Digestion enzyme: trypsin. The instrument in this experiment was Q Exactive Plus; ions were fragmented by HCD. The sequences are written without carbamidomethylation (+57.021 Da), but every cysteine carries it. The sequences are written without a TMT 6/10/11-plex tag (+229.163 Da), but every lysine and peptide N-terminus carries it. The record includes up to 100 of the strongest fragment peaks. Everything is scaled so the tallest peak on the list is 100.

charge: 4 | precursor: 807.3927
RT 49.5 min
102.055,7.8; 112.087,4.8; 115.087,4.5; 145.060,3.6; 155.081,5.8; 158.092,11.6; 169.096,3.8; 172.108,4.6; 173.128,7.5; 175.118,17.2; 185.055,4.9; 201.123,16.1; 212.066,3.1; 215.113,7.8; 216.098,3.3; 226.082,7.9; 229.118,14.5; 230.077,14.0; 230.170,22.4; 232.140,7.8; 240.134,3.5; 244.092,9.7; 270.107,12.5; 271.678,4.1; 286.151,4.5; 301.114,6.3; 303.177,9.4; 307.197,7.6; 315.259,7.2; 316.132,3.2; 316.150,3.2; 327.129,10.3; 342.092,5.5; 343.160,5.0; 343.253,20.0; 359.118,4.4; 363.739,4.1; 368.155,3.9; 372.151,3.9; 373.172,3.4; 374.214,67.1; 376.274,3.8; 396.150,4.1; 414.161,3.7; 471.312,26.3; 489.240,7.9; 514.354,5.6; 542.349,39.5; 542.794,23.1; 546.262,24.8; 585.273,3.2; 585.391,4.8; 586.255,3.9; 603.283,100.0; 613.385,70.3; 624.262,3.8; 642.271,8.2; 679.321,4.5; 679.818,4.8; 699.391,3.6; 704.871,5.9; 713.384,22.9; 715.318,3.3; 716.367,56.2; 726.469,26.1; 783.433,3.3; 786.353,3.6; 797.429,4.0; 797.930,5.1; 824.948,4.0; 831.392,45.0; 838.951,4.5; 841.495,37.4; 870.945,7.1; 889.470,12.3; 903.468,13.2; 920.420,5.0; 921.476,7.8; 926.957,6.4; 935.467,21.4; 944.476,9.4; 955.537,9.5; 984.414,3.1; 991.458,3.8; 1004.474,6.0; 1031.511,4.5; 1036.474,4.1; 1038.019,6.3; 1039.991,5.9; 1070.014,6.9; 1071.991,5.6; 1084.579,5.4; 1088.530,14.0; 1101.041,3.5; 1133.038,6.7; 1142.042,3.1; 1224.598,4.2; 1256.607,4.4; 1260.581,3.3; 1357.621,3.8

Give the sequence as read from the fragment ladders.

In neutral form, the 4+ precursor at m/z 807.3927 has a mass of 3225.542 Da.

The y ladder begins at 19.018 (water plus a proton) and is read from the C-terminus:
y1 175.118: +156.100 = R
y2 232.140: +57.022 = G
y3 303.177: +71.037 = A
y4 374.214: +71.037 = A
y5 489.240: +115.026 = D
y6 546.262: +57.022 = G
y7 603.283: +57.021 = G
y8 716.367: +113.084 = L/I
y9 831.392: +115.025 = D
y10 944.476: +113.084 = L/I
y11 1031.511: +87.035 = S
y12 1088.530: +57.019 = G
y14 1260.581: +172.051 = a gap that may be D + G (this step gives no order)
y15 1357.621: +97.040 = P
Last y -> MH+ (whole peptide): 1868.93 = a stretch that the mass alone does not identify

Reading from the N-terminal end, the b series starts at a proton (1.007):
b1 343.253: +342.246 = L/I with the terminal +229.16
b2 471.312: +128.059 = Q
b3 542.349: +71.037 = A
b4 613.385: +71.036 = A
b5 726.469: +113.084 = L/I
b6 841.495: +115.026 = D
b7 955.537: +114.042 = N
b8 1084.579: +129.042 = E

Across the two ladders, b 1084.579 to the complement of y 1357.621: 785.36 = a stretch that the mass alone does not identify

Putting the steps together: LQAALDNE<785.36>P<172.051>GSLDLGGDAAGR. This is not a full sequence. I and L are not distinguished.

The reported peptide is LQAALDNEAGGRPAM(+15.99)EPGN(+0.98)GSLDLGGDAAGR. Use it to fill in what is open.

785.36 = AGGRPAM(+15.99)E (calculated 785.349)
172.051 = GN(+0.98) (calculated 172.048)
Whole peptide: calculated 3225.552 Da, measured 3225.542.

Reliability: secure, 98%
Matched peaks: 102.055 immonium E; 112.087 immonium R-NH3; 145.060 internal GS; 155.081 internal PG; 158.092 y1-NH3; 169.096 internal PA; 173.128 internal SL-CO; 175.118 y1; 201.123 internal SL; 215.113 y2-NH3; 216.098 internal NE-CO; 226.082 internal NE-H2O; 229.118 internal LD; 230.077 internal DN; 230.170 whole tag; 232.140 y2; 244.092 internal NE; 270.107 internal PGN(+0.98); 286.151 y3-NH3; 301.114 internal GGDA; 303.177 y3; 315.259 a1; 316.132 internal PAM(+15.99); 316.150 internal SLD; 327.129 internal PGN(+0.98)G; 343.160 internal LDN; 343.253 b1; 359.118 internal DNE; 372.151 internal NEAG; 373.172 internal N(+0.98)GSL; 374.214 y4; 414.161 internal PGN(+0.98)GS; 471.312 b2; 489.240 y5; 514.354 a3; 542.349 b3; 546.262 y6; 585.273 y7-H2O; 585.391 a4; 586.255 y7-NH3; 603.283 y7; 613.385 b4; 679.321 y15 2+; 679.818 y15 2+ isotope; 704.871 b12-NH3 2+; 713.384 b12 2+; 716.367 y8; 726.469 b5; 797.429 b14 2+; 797.930 b14 2+ isotope; 831.392 y9; 841.495 b6; 870.945 b15 2+; 926.957 b16-NH3 2+; 935.467 b16 2+; 944.476 y10; 955.537 b7; 1004.474 y22-CH4SO 2+; 1031.511 y11; 1036.474 y22 2+; 1039.991 y23-CH4SO 2+; 1070.014 b19 2+; 1071.991 y23 2+; 1084.579 b8; 1088.530 y12; 1133.038 b21-H2O 2+; 1142.042 b21 2+; 1260.581 y14; 1357.621 y15